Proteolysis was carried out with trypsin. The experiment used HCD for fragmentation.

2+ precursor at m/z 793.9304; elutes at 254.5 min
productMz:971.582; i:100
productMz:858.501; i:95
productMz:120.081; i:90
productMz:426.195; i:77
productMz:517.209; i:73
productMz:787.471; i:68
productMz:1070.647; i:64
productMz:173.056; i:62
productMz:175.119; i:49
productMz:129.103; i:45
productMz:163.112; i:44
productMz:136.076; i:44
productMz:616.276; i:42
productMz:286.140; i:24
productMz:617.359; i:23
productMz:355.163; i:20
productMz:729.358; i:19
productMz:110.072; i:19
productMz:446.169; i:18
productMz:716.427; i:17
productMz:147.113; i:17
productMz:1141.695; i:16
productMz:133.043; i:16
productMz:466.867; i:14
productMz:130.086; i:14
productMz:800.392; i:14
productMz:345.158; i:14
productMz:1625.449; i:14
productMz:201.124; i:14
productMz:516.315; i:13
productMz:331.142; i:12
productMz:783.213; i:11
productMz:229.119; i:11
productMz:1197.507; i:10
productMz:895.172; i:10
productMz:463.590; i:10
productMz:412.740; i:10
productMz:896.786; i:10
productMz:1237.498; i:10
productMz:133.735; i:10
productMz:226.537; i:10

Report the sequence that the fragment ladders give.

Since the precursor at m/z 793.9304 has charge 2+, its neutral mass is 1585.846 Da.

y ions, from the C-terminus, starting at water plus a proton (19.018):
y1 175.119: +156.101 = R
y? 516.315: +341.196 = unidentified residues
y? 617.359: +101.044 = T
y? 716.427: +99.068 = V
y? 787.471: +71.044 = A
y? 858.501: +71.030 = A
y? 971.582: +113.081 = L/I
y? 1070.647: +99.065 = V
y? 1141.695: +71.048 = A
Difference between MH+ and the last y ion: 445.16 = unidentified residues

The b-ion series, read from the N-terminus, with a start of 1.007 (one proton):
b? 173.056: +172.049 = a gap, perhaps D + G
b? 286.140: +113.084 = L/I
b? 446.169: +160.029 = C(+57.02)
b? 517.209: +71.040 = A
b? 616.276: +99.067 = V
b? 729.358: +113.082 = L/I
b? 800.392: +71.034 = A

These steps get as far as [172.049 Da]LC[+57.0215]AVLAAVT[341.196 Da]R, leaving the gaps open. L stands for leucine or isoleucine, which have the same mass.

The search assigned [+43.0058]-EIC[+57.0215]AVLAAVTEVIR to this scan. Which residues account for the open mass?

Gap 172.049 -> [+43.0058]-E (172.048)
Gap 341.196 -> EVI (341.195)
Peptide mass: 1585.850 Da (calculated).

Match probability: 0.99
Assigned peaks: {"y1+": 175.119, "y4+": 516.315, "y5+": 617.359, "y6+": 716.427, "y7+": 787.471, "y8+": 858.501, "y9+": 971.582, "y10+": 1070.647, "y11+": 1141.695, "b1+": 173.056, "b2+": 286.140, "b3+": 446.169, "b4+": 517.209, "b5+": 616.276, "b6+": 729.358, "b7+": 800.392, "internal VT": 201.124, "internal EV": 229.119, "internal C[+57.0215]AV": 331.142, "internal IC[+57.0215]A": 345.158, "Imm-C(cam)": 133.043}